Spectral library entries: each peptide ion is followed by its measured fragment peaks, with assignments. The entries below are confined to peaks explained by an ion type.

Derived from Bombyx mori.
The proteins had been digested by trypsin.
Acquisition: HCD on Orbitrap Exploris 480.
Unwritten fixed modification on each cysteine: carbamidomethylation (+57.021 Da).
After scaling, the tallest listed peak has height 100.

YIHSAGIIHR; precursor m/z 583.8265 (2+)
(136.076, 40)[imm. Y] (175.120, 35)[y1] (197.104, 4)[int. HS-CO]
(225.099, 21)[int. HS] (249.161, 29)[a2] (251.151, 7)[int. IH]
(295.152, 4)[y2-NH3] (312.181, 6)[y2] (396.203, 8)[b3-H2O]
(414.215, 26)[b3] (425.266, 6)[y3] (436.748, 38)[y8-H2O++]
(445.753, 73)[y8++] (574.821, 4)[p-H2O++] (595.369, 22)[y5]
(666.406, 42)[y6] (753.439, 100)[y7] (890.499, 46)[y8]
Match probability: 99%

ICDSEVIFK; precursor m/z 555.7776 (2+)
(120.081, 83)[imm. F] (129.102, 100)[y1-H2O] (130.087, 38)[y1-NH3]
(133.043, 26)[imm. C(cam)] (147.113, 96)[y1] (274.122, 17)[b2]
(294.182, 75)[y2] (314.099, 17)[int. DSE-H2O] (316.151, 20)[int. SEV]
(332.109, 35)[int. DSE] (407.266, 34)[y3] (431.178, 39)[int. DSEV]
(492.140, 33)[int. CDSE] (722.408, 38)[y6] (837.437, 46)[y7]
(997.467, 60)[y8]
Match probability: 99%

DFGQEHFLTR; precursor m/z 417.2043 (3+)
(158.091, 16)[y1-NH3] (175.119, 78)[y1] (235.108, 100)[a2]
(276.167, 13)[y2] (337.194, 21)[y5++] (389.251, 25)[y3]
(457.233, 15)[y7-NH3++] (494.255, 27)[y8++] (536.320, 45)[y4]
(673.380, 27)[y5] (802.422, 24)[y6]
Match probability: 99%

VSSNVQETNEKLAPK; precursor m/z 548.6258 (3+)
(159.113, 64)[a2] (169.098, 18)[b2-H2O] (187.108, 39)[b2]
(226.157, 16)[y2-H2O] (244.166, 100)[y2] (256.130, 18)[b3-H2O]
(289.115, 20)[int. SSN] (315.204, 29)[y3] (388.184, 17)[b4]
(570.309, 18)[y10-H2O++] (570.802, 29)[y10-NH3++] (799.462, 18)[y7]
(900.517, 30)[y8] (1029.561, 40)[y9] (1140.599, 17)[y10-NH3]
(1157.621, 35)[y10]
Match probability: 99%